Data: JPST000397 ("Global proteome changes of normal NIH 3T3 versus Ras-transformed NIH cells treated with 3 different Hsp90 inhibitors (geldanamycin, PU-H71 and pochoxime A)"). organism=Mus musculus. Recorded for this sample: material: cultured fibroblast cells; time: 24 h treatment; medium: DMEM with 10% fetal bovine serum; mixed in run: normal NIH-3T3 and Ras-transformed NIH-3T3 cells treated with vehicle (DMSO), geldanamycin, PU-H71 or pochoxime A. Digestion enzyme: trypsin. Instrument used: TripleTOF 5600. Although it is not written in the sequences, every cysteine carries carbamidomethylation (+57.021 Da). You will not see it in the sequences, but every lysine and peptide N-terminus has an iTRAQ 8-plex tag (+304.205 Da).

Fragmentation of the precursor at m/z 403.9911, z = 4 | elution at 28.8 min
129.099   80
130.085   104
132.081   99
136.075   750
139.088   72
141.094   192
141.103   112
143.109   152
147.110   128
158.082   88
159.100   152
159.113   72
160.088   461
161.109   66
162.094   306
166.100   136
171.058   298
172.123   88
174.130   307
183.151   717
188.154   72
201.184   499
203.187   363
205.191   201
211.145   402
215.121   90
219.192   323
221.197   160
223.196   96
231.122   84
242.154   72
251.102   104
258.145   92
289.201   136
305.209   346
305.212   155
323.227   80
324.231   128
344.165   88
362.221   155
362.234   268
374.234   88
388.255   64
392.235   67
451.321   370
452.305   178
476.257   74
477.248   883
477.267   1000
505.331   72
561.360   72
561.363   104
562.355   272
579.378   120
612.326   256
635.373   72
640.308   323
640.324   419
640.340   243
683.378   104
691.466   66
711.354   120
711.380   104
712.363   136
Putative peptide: GDYAPILQK
Probability correct: 0.50
Other candidates: GDYAPIIQK [0.50]
Precursor neutral mass: 1611.935 Da
Peaks accounted for (best match): 451.321: y1, 579.378: y2, 362.234: b1, 477.267: b2, 640.324: b3, 711.354: b4, 561.363: y2-H2O, 562.355: y2-NH3, 612.326: a3, 324.231: internal-PIL, 136.075: immonium Y, 305.212: intact tag